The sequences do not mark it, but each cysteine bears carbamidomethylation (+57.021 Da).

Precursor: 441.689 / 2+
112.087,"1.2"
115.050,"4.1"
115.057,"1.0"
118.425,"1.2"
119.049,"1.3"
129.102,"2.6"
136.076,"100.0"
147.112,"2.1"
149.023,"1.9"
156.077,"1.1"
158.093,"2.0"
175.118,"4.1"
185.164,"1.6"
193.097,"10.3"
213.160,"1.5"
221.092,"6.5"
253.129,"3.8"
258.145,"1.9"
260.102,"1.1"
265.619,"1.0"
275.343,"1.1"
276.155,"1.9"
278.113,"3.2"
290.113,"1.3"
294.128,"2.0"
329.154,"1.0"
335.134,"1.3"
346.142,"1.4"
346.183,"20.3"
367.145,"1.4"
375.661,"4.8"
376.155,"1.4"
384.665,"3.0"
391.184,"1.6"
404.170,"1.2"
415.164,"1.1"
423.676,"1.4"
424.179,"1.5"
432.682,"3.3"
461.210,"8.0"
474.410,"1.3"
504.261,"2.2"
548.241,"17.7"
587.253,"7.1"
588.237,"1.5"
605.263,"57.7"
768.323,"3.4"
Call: GGYGSDGNR (high)
Mods: none
Chemical formula: C34H51N13O15
Intensity explained: 88%
Bond coverage: 6 of 8
From protein: Uncharacterized protein (AXG93_2584s1480, A0A176VGN8)
Protein positions: 593-601
Species: Marchantia polymorpha
Observed mass: 881.363 Da
Explained peaks: y1 (175.118), y3 (346.183), y4 (461.210), y5 (548.241), y6 (605.263), y7 (768.323), y7^2 (384.665), b2 (115.050), b3 (278.113), b4 (335.134), y1-NH3 (158.093), y3-NH3 (329.154), y5-H2O^2 (265.619), y6-H2O (587.253), y6-NH3 (588.237), y6-H2O^2 (294.128), y7-H2O^2 (375.661), y7-NH3^2 (376.155), y8-H2O^2 (404.170), b3-H2O (260.102), precursor-H2O^2 (432.682), GY-CO internal (193.097), GY internal (221.092), imm(R-NH3) (112.087), imm(Y) (136.076)

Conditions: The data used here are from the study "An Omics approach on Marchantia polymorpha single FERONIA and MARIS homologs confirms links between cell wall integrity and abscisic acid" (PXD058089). This one is from Marchantia polymorpha. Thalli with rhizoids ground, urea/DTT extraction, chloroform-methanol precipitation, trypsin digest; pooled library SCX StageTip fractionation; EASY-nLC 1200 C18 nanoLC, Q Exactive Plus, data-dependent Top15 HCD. Recorded for this sample: run type: fraction series; material: thallus with rhizoids; pooled conditions: Tak-1, Tak-2, Mpfer-1, Mpmri-1; extract: strong cation exchange fractionation; fraction: SCX fraction 5. Digestion protease: trypsin. Measured on Q Exactive Plus (HCD).